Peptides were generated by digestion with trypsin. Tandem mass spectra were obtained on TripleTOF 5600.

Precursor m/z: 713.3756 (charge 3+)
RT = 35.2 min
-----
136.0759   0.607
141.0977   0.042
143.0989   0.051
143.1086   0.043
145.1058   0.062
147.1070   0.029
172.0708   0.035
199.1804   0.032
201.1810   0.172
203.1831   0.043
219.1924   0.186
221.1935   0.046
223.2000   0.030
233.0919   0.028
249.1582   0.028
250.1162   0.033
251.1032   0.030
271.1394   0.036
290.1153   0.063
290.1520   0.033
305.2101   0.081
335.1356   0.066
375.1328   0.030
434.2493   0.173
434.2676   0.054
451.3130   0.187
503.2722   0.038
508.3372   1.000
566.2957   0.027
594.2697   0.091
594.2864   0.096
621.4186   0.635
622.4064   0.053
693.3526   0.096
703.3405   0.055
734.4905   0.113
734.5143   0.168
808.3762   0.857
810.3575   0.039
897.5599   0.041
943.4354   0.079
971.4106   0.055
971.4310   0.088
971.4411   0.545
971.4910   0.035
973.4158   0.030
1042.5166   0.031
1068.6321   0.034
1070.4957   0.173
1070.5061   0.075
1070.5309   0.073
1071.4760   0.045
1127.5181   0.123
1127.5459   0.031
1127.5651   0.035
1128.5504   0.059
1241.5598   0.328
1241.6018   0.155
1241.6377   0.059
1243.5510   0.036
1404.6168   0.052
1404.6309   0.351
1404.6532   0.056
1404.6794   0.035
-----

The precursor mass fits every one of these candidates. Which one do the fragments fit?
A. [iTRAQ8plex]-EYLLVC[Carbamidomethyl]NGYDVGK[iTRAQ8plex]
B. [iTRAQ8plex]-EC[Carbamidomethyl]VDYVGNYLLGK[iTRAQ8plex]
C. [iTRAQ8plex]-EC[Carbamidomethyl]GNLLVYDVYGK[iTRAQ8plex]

[iTRAQ8plex]-EC[Carbamidomethyl]VDYVGNYLLGK[iTRAQ8plex], option B.

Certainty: very high
Peak assignments: 136.0759 -> immonium Y | 172.0708 -> int(GN) | 271.1394 -> int(VGN) | 305.2101 -> cleaved tag | 335.1356 -> int(GNY) | 375.1328 -> int(C[Carbamidomethyl]VD) | 434.2493 -> b1 | 451.3130 -> y1 | 508.3372 -> y2 | 566.2957 -> a2 | 594.2864 -> b2 | 621.4186 -> y3 | 693.3526 -> b3 | 734.5143 -> y4 | 808.3762 -> b4 | 897.5599 -> y5 | 971.4411 -> b5 | 1042.5166 -> a6 | 1068.6321 -> y7 | 1070.5061 -> b6 | 1127.5459 -> b7 | 1241.5598 -> b8 | 1404.6309 -> b9